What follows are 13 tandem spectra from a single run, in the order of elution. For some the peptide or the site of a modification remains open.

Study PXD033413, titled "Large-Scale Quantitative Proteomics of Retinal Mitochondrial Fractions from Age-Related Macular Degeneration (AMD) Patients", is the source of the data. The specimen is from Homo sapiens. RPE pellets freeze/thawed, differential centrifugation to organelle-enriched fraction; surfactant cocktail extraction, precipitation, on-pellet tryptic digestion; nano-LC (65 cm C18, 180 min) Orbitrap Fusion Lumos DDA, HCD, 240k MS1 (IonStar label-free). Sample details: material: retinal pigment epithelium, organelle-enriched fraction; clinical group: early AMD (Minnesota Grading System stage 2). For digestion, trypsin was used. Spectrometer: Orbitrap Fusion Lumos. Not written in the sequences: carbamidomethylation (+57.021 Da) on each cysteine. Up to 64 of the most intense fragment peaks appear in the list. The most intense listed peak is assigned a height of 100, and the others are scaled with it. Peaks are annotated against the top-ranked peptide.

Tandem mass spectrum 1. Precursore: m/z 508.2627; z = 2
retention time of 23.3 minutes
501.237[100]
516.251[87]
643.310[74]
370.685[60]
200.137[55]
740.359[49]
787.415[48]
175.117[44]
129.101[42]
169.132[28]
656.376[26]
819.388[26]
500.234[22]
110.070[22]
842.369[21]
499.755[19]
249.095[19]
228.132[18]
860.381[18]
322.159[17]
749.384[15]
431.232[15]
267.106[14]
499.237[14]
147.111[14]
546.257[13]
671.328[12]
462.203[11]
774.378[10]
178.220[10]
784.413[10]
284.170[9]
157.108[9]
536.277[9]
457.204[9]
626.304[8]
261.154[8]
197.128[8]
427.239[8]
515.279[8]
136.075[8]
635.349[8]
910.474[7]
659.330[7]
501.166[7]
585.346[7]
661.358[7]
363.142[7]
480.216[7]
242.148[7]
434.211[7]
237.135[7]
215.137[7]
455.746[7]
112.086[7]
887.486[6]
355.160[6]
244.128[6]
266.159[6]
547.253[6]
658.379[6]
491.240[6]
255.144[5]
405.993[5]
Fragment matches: -
Rank 1: unidentified

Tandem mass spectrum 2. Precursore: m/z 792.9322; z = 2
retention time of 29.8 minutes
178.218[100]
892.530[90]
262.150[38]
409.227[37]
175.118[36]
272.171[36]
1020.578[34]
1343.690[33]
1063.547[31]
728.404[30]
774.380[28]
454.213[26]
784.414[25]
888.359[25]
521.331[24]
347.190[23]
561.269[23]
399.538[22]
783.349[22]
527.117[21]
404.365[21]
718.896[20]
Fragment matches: 175.12 y1, 272.17 y2, 409.23 y3, 784.41 precursor-NH3(2+), 892.53 y8, 1020.58 y9, 1063.55 b10
Rank 1: LQGEHQGSLIIHPR 0.90
Calculated mass: 1583.8532 Da | Mass error: -2.1 ppm | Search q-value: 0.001

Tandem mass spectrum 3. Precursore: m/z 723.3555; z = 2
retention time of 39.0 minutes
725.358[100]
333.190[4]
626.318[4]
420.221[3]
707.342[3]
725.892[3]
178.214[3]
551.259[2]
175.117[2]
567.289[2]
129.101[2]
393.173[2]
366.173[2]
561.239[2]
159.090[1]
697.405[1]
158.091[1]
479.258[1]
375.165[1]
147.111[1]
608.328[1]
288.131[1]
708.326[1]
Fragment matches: -
Rank 1: no peptide assigned

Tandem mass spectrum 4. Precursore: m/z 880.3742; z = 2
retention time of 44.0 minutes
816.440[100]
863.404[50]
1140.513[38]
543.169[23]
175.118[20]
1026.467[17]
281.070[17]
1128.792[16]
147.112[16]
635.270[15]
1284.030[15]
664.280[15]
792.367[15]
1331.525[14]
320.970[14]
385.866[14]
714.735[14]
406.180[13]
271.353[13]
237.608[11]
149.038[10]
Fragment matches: 175.12 y1, 406.18 y3, 664.28 y5, 792.37 y6, 863.40 y7, 1026.47 y8, 1140.51 y9
Rank 1: MMDEINYAKEEACR 0.99
Calculated mass: 1758.7375 Da | Mass error: -2.1 ppm | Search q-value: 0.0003

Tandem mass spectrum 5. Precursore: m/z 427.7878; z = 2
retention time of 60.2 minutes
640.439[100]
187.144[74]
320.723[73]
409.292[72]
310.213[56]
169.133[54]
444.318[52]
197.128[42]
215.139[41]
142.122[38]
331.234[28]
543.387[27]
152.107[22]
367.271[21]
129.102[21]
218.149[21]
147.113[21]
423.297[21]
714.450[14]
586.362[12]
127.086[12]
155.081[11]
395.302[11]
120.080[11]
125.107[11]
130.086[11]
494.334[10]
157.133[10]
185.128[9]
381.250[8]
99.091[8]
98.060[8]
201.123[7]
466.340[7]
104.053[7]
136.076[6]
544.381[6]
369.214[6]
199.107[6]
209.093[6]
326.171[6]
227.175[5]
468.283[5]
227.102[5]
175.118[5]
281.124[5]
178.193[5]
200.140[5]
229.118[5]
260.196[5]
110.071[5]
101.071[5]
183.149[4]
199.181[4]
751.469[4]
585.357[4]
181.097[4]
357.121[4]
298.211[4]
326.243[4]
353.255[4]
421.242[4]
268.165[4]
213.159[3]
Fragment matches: 129.10 y1-H2O, 130.09 y1-NH3, 147.11 y1, 157.13 int(LA-CO), 181.10 int(TP-H2O), 185.13 int(LA), 187.14 a2, 197.13 b2-H2O, 199.11 int(TP), 199.18 int(LL-CO), 200.14 y2-H2O, 201.12 y2-NH3, 213.16 int(VL), 215.14 b2, 218.15 y2, 227.18 int(LL), 298.21 int(LLA), 310.21 int(PVL), 320.72 y6(2+), 326.24 int(VLL), 331.23 y3, 423.30 int(PVLL), 444.32 y4, 494.33 int(PVLLA), 543.39 y5, 640.44 y6
Rank 1: LTPVLLAK 0.99
Calculated mass: 853.5637 Da | Mass error: -3.1 ppm | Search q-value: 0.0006

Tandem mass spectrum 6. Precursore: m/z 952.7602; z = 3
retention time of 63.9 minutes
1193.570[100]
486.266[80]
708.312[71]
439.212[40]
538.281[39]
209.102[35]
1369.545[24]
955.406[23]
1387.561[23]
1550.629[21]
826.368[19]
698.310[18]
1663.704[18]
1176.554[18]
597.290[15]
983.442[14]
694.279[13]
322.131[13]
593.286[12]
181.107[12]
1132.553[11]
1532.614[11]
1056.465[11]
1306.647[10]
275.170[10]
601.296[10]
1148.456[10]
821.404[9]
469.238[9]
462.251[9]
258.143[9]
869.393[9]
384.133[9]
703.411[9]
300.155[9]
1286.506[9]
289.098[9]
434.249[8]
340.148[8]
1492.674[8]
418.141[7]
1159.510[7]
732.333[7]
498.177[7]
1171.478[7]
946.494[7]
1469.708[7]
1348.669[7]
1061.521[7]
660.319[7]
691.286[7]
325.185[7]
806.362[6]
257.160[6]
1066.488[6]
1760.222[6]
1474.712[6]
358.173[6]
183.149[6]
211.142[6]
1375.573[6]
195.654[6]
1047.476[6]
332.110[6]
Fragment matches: -
Rank 1: unidentified
Several fragments fit a peptide of similar m/z: LEGLGSSEADQDGLASTVR (2+), giving 300.16 b3, 703.41 y7, 946.49 y9, 1061.52 y10, 1132.55 y11

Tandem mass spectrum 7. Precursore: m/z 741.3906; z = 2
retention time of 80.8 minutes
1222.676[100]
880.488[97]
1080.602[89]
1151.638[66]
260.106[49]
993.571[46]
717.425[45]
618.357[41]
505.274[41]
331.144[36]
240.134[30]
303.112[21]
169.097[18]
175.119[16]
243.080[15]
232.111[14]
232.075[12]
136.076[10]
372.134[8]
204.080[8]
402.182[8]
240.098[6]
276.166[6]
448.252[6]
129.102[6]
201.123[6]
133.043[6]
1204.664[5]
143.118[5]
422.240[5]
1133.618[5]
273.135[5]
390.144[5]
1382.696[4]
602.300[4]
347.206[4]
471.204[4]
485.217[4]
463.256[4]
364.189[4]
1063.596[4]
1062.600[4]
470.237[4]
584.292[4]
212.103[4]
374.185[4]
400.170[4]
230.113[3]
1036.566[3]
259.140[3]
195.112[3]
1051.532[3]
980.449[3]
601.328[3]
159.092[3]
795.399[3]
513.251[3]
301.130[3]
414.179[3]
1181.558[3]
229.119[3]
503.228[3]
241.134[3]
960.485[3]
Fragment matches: 133.04 immonium C(cam), 136.08 immonium Y, 175.12 y1, 201.12 int(SL), 204.08 int(CA-CO), 212.10 int(AAS-H2O), 230.11 int(AAS), 232.08 int(CA), 232.11 a2, 259.14 y2-NH3, 260.11 b2, 276.17 y2, 303.11 int(CAA), 331.14 b3, 347.21 y3, 364.19 int(SLY), 374.19 a4, 390.14 int(CAAS), 402.18 b4, 448.25 y4, 463.26 int(SLYV), 471.20 b5-H2O, 505.27 y5, 584.29 b6-H2O, 601.33 y6-NH3, 602.30 b6, 618.36 y6, 717.43 y7, 880.49 y8, 993.57 y9, 1062.60 y10-H2O, 1063.60 y10-H2O M+1, 1080.60 y10, 1133.62 y11-H2O, 1151.64 y11, 1204.66 y12-H2O, 1222.68 y12, 1382.70 y13
Rank 1: VCAASLYVLGTATR 0.99
Calculated mass: 1480.7708 Da | Mass error: -2.8 ppm | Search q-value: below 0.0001

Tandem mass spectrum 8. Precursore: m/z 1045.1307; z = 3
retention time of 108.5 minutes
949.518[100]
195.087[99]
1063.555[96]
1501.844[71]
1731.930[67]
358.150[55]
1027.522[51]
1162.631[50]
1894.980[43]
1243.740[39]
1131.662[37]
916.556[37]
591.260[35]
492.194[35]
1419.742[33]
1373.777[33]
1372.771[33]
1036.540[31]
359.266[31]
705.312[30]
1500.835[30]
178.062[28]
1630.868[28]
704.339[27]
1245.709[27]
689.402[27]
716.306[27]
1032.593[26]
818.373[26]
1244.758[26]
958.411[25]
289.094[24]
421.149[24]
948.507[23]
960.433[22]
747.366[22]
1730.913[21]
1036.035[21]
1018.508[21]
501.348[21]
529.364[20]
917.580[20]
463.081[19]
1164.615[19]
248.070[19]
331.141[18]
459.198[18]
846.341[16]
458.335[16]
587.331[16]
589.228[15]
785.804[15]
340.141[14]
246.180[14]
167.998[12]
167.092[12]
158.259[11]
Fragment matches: 246.18 y2, 359.27 y3, 458.34 y4, 492.19 int(PYCA), 529.36 y5, 591.26 int(PYCAV), 689.40 y6, 704.34 int(PYCAVL), 747.37 b7, 949.52 y8, 1063.56 y9, 1162.63 y10, 1419.74 y13
Rank 1: IGLSNFDCGSCQSCQGEAVNPYCAVLVK 0.90
Calculated mass: 3132.3773 Da | Mass error: -2.2 ppm | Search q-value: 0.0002

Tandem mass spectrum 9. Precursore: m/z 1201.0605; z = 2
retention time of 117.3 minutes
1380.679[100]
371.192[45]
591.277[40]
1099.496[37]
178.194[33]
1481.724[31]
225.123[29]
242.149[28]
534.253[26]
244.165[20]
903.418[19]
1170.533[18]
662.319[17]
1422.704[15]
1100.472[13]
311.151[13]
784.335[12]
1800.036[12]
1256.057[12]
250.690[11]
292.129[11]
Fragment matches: 225.12 b2-H2O, 242.15 int(LQ), 244.17 y2, 292.13 int(QY), 371.19 b3, 534.25 b4, 591.28 b5, 662.32 b6, 1099.50 y11, 1100.47 b10-H2O, 1170.53 y12, 1380.68 y14, 1481.72 y15
Rank 1: (ac)-SLQYGAEETPLAGSYGAADSFPK 0.90
Calculated mass: 2400.1121 Da | Mass error: -2.4 ppm | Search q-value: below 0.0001

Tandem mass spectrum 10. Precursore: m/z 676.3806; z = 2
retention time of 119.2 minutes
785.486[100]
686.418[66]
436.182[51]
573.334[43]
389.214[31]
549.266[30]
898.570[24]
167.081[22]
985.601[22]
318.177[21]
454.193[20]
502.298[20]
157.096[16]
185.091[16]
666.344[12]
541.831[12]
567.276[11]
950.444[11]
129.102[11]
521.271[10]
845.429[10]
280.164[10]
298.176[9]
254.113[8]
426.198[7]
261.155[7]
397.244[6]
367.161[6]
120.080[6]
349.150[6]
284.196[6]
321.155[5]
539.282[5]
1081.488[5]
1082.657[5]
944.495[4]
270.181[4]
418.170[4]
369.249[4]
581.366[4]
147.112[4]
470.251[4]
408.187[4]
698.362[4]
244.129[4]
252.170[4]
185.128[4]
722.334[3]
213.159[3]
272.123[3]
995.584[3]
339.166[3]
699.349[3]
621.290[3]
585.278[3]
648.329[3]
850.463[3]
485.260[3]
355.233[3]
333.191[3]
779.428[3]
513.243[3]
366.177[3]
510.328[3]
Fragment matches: 129.10 y1-H2O, 147.11 y1, 157.10 int(SP-CO), 167.08 int(SP-H2O), 185.09 int(SP), 185.13 int(IA), 213.16 int(IV), 244.13 y2-NH3, 254.11 int(SPS-H2O), 261.16 y2, 272.12 int(SPS), 280.16 int(PSI-H2O), 284.20 int(VIA), 298.18 int(PSI), 318.18 y3, 339.17 a4, 349.15 b4-H2O, 367.16 b4, 369.25 int(IALA), 389.21 y4, 397.24 int(PSIV), 426.20 a5, 436.18 b5-H2O, 454.19 b5, 502.30 y5, 510.33 int(PSIVI), 539.28 a6, 541.83 y11(2+), 549.27 b6-H2O, 567.28 b6, 573.33 y6, 581.37 int(PSIVIA), 648.33 b7-H2O, 666.34 b7, 686.42 y7, 779.43 b8, 785.49 y8, 850.46 b9, 898.57 y9, 985.60 y10, 1082.66 y11
Rank 1: (pyro)-QASPSIVIALAGNK 0.99
Calculated mass: 1350.7507 Da | Mass error: -3.0 ppm | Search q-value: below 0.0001
Likely interfering peptide: KYDVDTLDMVFLDHWK (3+), giving 333.19 y2, 470.25 y3, 585.28 y4, 621.29 b5, 698.36 y5, 722.33 b6, 845.43 y6, 944.50 y7, 950.44 b8, 1081.49 b9

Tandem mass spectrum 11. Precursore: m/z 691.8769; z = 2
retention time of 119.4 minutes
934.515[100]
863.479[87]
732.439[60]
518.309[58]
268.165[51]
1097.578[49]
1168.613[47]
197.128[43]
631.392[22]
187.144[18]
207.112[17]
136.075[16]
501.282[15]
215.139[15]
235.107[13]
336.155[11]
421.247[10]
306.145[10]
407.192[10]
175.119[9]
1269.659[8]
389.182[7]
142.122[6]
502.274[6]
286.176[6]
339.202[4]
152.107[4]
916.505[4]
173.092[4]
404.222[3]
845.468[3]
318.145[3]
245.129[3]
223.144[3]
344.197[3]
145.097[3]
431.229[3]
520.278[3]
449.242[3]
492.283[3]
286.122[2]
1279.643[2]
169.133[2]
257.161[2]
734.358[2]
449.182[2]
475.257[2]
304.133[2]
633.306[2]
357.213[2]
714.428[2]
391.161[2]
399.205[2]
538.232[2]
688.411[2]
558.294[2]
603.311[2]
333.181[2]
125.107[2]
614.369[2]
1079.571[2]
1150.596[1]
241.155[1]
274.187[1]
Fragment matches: 136.08 immonium Y, 145.10 int(TA-CO), 173.09 int(TA), 175.12 y1, 187.14 a2, 197.13 b2-H2O, 207.11 int(AY-CO), 215.14 b2, 235.11 int(AY), 245.13 int(PF), 257.16 y2-NH3, 268.17 b3-H2O, 274.19 y2, 286.12 int(AMT-H2O), 286.18 b3, 304.13 int(AMT), 306.15 int(AYA), 318.15 int(TAY-H2O), 336.16 int(TAY), 344.20 int(PFV), 407.19 int(TAYA), 421.25 a4, 431.23 b4-H2O, 449.24 b4, 492.28 a5, 501.28 y4-NH3, 518.31 y4, 520.28 b5, 614.37 y5-NH3, 631.39 y5, 633.31 b6-H2O, 714.43 y6-H2O, 732.44 y6, 734.36 b7-H2O, 845.47 y7-H2O, 863.48 y7, 916.51 y8-H2O, 934.52 y8, 1079.57 y9-H2O, 1097.58 y9, 1150.60 y10-H2O, 1168.61 y10, 1269.66 y11
Rank 1: LTAYAMTIPFVR 0.99
Calculated mass: 1381.7428 Da | Mass error: -2.6 ppm | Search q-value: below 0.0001

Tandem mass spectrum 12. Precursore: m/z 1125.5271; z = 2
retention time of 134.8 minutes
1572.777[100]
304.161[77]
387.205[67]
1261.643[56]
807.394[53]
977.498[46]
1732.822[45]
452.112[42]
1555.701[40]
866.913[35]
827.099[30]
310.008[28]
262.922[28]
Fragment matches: 304.16 y2, 387.21 b3, 452.11 int(CMC), 807.39 y6, 866.91 y14(2+), 977.50 y8, 1261.64 y10, 1572.78 y13, 1732.82 y14
Rank 1: LLCMCPVDFHGIFQLDER 0.90
Calculated mass: 2249.0432 Da | Mass error: -1.6 ppm | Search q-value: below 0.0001

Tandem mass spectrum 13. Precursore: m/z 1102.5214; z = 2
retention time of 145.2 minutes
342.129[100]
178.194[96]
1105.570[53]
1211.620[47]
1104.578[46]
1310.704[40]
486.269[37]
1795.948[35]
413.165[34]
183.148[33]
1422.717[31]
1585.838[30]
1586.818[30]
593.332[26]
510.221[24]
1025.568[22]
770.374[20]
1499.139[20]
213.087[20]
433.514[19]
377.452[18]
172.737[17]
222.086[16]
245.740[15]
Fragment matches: 413.17 b4, 770.37 y7
Rank 1: ADPEVCCFITKILCAHGGR 0.60